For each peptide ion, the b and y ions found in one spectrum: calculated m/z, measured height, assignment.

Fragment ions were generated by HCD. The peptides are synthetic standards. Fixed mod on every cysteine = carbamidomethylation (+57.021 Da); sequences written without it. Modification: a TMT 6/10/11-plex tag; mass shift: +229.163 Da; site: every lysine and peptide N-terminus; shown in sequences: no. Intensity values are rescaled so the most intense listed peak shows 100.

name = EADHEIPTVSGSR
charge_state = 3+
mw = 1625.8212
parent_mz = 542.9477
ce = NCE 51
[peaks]
175.119:8 = y1
319.172:4 = y3
341.672:11 = b4++
359.213:11 = b1
406.204:6 = y4
430.250:11 = b2
505.273:4 = y5
545.277:100 = b3
606.321:6 = y6
682.336:6 = b4
683.346:2 = b11++
703.373:9 = y7
$$$$

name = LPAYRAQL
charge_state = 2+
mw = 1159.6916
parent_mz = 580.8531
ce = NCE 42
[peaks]
132.102:5 = y1
260.160:4 = y2
343.254:100 = b1
409.730:2 = y7++
415.758:22 = b5++
440.307:6 = b2
451.276:2 = b6++
487.299:6 = y4
511.344:58 = b3
515.306:4 = b7++
650.362:6 = y5
674.407:17 = b4
721.399:7 = y6
818.452:92 = y7
$$$$

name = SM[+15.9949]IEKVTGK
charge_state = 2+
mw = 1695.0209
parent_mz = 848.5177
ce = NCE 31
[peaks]
317.202:32 = b1
376.276:40 = y1
433.297:70 = y2
464.238:22 = b2
495.839:65 = y5++
534.345:100 = y3
560.361:22 = y6++
577.322:22 = b3
616.903:13 = y7++
632.373:14 = b7++
633.413:46 = y4
690.420:19 = y8++
706.364:18 = b4
990.671:60 = y5
1063.622:19 = b5
1119.714:48 = y6
1162.691:43 = b6
1232.798:34 = y7
1263.738:29 = b7
1320.760:24 = b8
$$$$

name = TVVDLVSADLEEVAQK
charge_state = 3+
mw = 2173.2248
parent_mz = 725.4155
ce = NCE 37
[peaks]
252.671:3 = y2++
288.189:3 = y3++
331.218:3 = b1
376.276:63 = y1
430.286:6 = b2
504.334:58 = y2
529.355:12 = b3
575.371:100 = y3
644.382:61 = b4
674.440:31 = y4
757.466:89 = b5
803.482:26 = y5
856.534:72 = b6
932.525:19 = y6
943.566:13 = b7
1014.603:6 = b8
1129.630:57 = b9
1160.636:4 = y8
1242.714:6 = b10
1318.705:2 = y10
1371.757:3 = b11
1500.799:3 = b12
$$$$

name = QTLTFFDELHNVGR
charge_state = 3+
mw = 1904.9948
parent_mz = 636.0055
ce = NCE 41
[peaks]
120.081:100 = Imm-F
175.119:14 = y1
232.140:10 = y2
291.659:24 = y5++
331.209:14 = y3
348.201:3 = y6++
358.229:26 = b1
445.252:42 = y4
459.276:48 = b2
470.236:1 = y8++
543.770:1 = y9++
572.361:38 = b3
582.311:42 = y5
673.408:48 = b4
695.395:15 = y6
820.477:14 = b5
824.437:13 = y7
939.464:13 = y8
967.545:2 = b6
1082.572:11 = b7
1086.533:7 = y9
1211.615:5 = b8
1233.601:2 = y10
1334.649:1 = y11
$$$$

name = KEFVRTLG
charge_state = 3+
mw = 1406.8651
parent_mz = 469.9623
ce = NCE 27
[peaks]
189.123:28 = y2
294.218:38 = b1++
358.739:100 = b2++
432.273:55 = b3++
446.272:28 = y4
481.807:64 = b4++
545.341:19 = y5
692.409:30 = y6
821.452:17 = y7
$$$$

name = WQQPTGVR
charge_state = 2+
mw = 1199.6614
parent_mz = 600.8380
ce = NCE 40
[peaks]
175.119:100 = y1
274.187:5 = y2
331.209:12 = y3
416.250:50 = b1
432.257:4 = y4
529.309:45 = y5
544.308:71 = b2
657.368:15 = y6
672.367:82 = b3
769.419:6 = b4
785.426:35 = y7
870.467:10 = b5
927.489:26 = b6
$$$$

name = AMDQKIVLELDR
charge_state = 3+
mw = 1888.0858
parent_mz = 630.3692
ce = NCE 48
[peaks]
175.119:100 = y1
290.146:6 = y2
301.207:28 = b1
403.230:19 = y3
432.248:12 = b2
516.799:46 = b5++
532.273:6 = y4
547.275:51 = b3
573.341:17 = b6++
622.875:9 = b7++
645.357:7 = y5
671.916:3 = y9++
675.333:13 = b4
679.418:4 = b8++
743.939:1 = b9++
744.425:10 = y6
857.509:5 = y7
$$$$

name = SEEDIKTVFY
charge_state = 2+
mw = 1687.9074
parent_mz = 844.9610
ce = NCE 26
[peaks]
317.202:4 = b1
329.150:2 = y2
446.245:10 = b2
575.287:7 = b3
580.832:15 = b6++
631.356:23 = b7++
680.890:100 = b8++
690.314:44 = b4
754.424:93 = b9++
803.398:7 = b5
886.524:9 = y5
999.608:27 = y6
1114.635:5 = y7
1243.677:8 = y8
1372.720:4 = y9
$$$$